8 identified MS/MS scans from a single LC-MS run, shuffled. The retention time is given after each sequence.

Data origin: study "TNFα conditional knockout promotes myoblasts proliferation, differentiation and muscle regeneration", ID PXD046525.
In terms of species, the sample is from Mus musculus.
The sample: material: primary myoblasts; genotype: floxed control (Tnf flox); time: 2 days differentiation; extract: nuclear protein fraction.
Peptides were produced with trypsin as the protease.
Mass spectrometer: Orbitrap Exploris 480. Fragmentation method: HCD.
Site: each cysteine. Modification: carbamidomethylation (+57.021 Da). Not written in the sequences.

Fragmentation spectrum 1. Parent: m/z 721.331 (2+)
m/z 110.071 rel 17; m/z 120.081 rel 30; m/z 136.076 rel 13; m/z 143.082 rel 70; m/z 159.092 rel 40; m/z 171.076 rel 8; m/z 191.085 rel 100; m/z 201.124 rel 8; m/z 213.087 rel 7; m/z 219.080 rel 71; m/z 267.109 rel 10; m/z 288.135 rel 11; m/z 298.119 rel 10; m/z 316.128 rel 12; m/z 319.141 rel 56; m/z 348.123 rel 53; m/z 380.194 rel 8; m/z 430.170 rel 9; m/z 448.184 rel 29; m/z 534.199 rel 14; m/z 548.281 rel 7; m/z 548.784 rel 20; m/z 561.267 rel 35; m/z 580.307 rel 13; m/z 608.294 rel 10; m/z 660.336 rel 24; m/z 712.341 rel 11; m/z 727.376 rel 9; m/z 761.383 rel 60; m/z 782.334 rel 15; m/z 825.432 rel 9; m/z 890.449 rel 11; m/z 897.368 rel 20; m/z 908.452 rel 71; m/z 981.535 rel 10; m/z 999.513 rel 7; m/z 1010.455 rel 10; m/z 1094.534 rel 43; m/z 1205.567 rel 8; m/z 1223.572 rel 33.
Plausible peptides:
1) SMEWFTVIEHY, probability 99%
Peak labels:
110.07 → imm(H)
120.08 → imm(F)
136.08 → imm(Y)
159.09 → imm(W)
191.09 → a2+
201.12 → int(TV)
219.08 → b2+
267.11 → int(EH)
288.14 → int(EW-CO)
298.12 → int(EW-H2O)
316.13 → int(EW)
319.14 → y2+
348.12 → b3+
380.19 → int(IEH)
430.17 → y3-H2O+
448.18 → y3+
534.20 → b4+
561.27 → y4+
660.34 → y5+
761.38 → y6+
890.45 → y7-H2O+
908.45 → y7+
1094.53 → y8+
1205.57 → y9-H2O+
1223.57 → y9+
RT (min): 84.7

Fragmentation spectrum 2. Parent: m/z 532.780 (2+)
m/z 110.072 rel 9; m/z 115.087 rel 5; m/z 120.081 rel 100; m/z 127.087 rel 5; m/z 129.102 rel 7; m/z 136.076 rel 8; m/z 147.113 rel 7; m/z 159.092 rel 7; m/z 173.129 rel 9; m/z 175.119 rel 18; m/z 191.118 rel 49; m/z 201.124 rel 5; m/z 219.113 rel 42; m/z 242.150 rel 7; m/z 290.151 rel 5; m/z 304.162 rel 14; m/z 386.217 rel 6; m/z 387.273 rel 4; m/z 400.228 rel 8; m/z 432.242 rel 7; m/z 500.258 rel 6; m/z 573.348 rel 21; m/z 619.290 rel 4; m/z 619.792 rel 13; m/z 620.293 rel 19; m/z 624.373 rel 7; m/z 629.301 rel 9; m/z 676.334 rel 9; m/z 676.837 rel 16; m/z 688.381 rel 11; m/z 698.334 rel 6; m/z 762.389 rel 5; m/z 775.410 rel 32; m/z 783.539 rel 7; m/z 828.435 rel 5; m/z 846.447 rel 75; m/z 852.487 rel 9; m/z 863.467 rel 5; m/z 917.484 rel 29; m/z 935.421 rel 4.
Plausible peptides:
1) FAASDWLVR, probability 99%
Peak labels:
120.08 → imm(F)
159.09 → imm(W)
175.12 → y1+
191.12 → a2+
219.11 → b2+
290.15 → b3+
387.27 → y3+
573.35 → y4+
688.38 → y5+
775.41 → y6+
828.44 → y7-H2O+
846.45 → y7+
917.48 → y8+
RT (min): 61.9

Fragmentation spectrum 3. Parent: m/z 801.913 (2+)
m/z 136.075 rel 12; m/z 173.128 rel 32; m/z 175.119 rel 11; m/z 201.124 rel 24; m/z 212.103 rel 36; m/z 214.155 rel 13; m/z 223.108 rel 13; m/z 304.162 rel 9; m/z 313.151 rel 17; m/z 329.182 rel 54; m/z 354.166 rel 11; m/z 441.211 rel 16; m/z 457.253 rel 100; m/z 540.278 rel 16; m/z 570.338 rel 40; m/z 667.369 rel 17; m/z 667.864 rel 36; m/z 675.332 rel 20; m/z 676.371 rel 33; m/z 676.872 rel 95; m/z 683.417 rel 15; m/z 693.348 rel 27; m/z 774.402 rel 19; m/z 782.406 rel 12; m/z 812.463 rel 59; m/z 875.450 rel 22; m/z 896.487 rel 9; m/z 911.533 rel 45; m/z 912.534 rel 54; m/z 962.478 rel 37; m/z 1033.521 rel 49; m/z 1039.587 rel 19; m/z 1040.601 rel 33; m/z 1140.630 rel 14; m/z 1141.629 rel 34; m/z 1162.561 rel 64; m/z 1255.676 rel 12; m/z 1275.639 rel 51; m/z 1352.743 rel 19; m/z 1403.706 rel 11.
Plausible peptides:
1) YSPN(+0.98)TQVEILPQGR, probability 95%
Peak labels:
136.08 → imm(Y)
175.12 → y1+
223.11 → a2+
329.18 → int(TQV)
457.25 → y4+
570.34 → y5+
667.86 → y12-H2O++
676.87 → y12++
683.42 → y6+
812.46 → y7+
911.53 → y8+
1039.59 → y9+
1140.63 → y10+
1255.68 → y11+
1352.74 → y12+
RT (min): 45.1

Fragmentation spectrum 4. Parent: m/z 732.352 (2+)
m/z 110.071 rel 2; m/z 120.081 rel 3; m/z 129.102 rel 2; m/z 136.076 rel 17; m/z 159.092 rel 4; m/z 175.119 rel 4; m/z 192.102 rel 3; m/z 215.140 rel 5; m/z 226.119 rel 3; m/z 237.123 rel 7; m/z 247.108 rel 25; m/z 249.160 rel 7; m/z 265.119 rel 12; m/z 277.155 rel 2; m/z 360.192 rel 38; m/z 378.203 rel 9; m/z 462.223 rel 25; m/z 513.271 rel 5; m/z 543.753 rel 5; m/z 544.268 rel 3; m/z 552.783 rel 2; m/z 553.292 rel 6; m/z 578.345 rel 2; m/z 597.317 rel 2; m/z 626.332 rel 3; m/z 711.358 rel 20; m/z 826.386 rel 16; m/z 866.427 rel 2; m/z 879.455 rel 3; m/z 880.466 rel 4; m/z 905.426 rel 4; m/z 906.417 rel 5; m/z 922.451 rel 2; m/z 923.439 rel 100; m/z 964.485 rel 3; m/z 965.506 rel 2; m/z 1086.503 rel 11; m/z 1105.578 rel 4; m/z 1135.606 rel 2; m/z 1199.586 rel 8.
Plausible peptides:
1) YTLYPN(+0.98)NFQFR, probability 95%
Peak labels:
120.08 → imm(F)
136.08 → imm(Y)
175.12 → y1+
215.14 → int(TL)
237.12 → a2+
247.11 → b2-H2O+
249.16 → int(LY-CO)
265.12 → b2+
277.16 → int(LY)
360.19 → b3-H2O+
378.20 → b3+
462.22 → y7++
543.75 → y8++
597.32 → y4+
711.36 → y5+
826.39 → y6+
906.42 → y7-NH3+
923.44 → y7+
1086.50 → y8+
1199.59 → y9+
RT (min): 65.0

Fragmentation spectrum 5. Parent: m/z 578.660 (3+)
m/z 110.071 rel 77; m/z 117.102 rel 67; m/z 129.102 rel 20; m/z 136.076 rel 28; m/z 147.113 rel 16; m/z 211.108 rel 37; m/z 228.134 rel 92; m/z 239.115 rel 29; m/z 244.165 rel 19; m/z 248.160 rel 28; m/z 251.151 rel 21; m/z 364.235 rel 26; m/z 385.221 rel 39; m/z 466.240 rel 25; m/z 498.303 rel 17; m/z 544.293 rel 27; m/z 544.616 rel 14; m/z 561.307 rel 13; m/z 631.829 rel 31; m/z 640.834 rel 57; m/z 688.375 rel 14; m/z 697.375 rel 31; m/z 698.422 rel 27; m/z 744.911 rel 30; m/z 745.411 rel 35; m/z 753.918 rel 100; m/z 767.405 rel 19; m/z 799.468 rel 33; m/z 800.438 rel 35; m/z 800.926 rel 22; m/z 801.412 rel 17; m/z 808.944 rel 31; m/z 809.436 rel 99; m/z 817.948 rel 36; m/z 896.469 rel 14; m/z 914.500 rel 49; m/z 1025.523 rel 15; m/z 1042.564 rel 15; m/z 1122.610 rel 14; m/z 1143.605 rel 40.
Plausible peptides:
1) VQLLHTQN(+0.98)TSLIHTK, probability 98%
Peak labels:
110.07 → imm(H)
129.10 → y1-H2O+
147.11 → y1+
211.11 → b2-NH3+
228.13 → b2+
239.12 → int(HT)
248.16 → y2+
251.15 → int(LH)
364.24 → int(LLH)
385.22 → y3+
498.30 → y4+
631.83 → y11-H2O++
640.83 → y11++
688.38 → y12-H2O++
697.38 → y12++
698.42 → y6+
744.91 → y13-H2O++
745.41 → y13-NH3++
753.92 → y13++
799.47 → y7+
808.94 → y14-H2O++
809.44 → y14-NH3++
817.95 → y14++
914.50 → y8+
1025.52 → y9-NH3+
1042.56 → y9+
1143.61 → y10+
RT (min): 38.9

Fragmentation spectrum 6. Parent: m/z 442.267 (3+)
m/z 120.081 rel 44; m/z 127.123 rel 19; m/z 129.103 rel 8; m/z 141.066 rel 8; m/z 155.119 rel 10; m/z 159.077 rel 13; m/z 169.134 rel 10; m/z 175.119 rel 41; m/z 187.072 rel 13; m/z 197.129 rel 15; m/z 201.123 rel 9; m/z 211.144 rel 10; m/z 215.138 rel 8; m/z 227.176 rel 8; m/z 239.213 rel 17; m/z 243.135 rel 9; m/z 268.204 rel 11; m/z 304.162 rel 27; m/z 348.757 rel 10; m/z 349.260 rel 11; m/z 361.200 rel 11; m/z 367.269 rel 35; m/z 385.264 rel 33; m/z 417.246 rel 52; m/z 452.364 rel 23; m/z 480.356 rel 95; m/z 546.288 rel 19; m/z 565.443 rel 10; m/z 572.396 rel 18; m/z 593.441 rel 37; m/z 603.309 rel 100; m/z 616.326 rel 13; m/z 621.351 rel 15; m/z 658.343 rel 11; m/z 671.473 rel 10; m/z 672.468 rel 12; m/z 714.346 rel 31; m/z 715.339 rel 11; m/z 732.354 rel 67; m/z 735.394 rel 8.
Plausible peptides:
1) (+26.02)-KLVILEGELER, probability 85%
Peak labels:
127.12 → a1+
155.12 → b1+
159.08 → int(EG-CO)
175.12 → y1+
187.07 → int(EG)
215.14 → int(LE-CO)
227.18 → int(IL)
243.14 → int(LE)
268.20 → b2+
304.16 → y2+
349.26 → b3-H2O+
367.27 → b3+
417.25 → y3+
452.36 → a4+
480.36 → b4+
546.29 → y4+
565.44 → a5+
593.44 → b5+
603.31 → y5+
714.35 → y6-H2O+
732.35 → y6+
RT (min): 71.2

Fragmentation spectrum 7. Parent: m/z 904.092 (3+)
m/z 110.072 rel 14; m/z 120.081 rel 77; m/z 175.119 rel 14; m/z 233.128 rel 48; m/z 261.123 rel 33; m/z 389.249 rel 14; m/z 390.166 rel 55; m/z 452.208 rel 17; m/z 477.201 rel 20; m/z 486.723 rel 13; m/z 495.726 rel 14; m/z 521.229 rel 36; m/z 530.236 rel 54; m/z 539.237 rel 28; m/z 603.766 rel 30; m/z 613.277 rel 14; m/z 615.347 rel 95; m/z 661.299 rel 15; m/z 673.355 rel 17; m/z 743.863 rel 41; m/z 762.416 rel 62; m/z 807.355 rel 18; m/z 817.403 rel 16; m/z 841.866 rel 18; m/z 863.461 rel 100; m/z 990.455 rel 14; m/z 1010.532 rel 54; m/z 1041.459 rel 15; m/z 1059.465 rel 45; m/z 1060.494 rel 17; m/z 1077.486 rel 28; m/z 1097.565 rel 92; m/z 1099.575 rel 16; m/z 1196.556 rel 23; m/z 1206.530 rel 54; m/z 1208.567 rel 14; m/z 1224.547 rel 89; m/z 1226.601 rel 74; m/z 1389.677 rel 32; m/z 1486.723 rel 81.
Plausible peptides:
1) HWHLVDDSSFPYESFTFPELTR, probability 99%
Peak labels:
110.07 → imm(H)
120.08 → imm(F)
175.12 → y1+
233.13 → int(PY-CO)
261.12 → int(PY)
389.25 → y3+
390.17 → int(PYE)
452.21 → b7++
477.20 → int(PYES)
486.72 → b8-H2O++
495.73 → b8++
530.24 → b9-H2O++
539.24 → b9++
603.77 → b10-H2O++
615.35 → y5+
661.30 → b11++
673.36 → b5+
743.86 → y12++
762.42 → y6+
807.36 → b13++
817.40 → y13++
841.87 → b14-H2O++
863.46 → y7+
990.46 → b8+
1010.53 → y8+
1059.47 → b9-H2O+
1060.49 → y18-NH3++
1077.49 → b9+
1097.57 → y9+
1196.56 → a10+
1206.53 → b10-H2O+
1224.55 → b10+
1226.60 → y10+
1389.68 → y11+
1486.72 → y12+
RT (min): 82.6

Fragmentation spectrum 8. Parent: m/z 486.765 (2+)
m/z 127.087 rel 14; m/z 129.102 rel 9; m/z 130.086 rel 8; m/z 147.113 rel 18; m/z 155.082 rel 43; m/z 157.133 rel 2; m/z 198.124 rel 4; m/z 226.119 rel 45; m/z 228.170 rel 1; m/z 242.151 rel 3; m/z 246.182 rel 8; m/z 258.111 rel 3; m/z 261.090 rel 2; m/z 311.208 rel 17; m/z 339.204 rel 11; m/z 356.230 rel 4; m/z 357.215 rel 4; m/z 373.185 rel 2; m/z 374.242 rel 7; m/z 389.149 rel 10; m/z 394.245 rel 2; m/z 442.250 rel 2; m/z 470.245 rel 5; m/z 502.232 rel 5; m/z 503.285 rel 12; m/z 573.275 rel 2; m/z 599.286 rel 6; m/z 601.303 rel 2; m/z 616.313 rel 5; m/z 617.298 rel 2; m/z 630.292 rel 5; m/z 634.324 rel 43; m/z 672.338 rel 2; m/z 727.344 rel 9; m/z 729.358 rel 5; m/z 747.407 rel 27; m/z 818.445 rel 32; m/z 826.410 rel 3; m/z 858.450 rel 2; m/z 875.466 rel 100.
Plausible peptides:
1) PGAIMEQVK, probability 99%
Peak labels:
127.09 → a2+
129.10 → y1-H2O+
130.09 → y1-NH3+
147.11 → y1+
155.08 → b2+
198.12 → a3+
226.12 → b3+
228.17 → y2-H2O+
242.15 → int(GAI)
246.18 → y2+
258.11 → int(EQ)
261.09 → int(ME)
311.21 → a4+
339.20 → b4+
356.23 → y3-H2O+
357.22 → y3-NH3+
374.24 → y3+
389.15 → int(MEQ)
442.25 → a5+
470.25 → b5+
502.23 → int(IMEQ)
503.29 → y4+
599.29 → b6+
616.31 → y5-H2O+
617.30 → y5-NH3+
634.32 → y5+
727.34 → b7+
747.41 → y6+
818.45 → y7+
826.41 → b8+
875.47 → y8+
RT (min): 57.8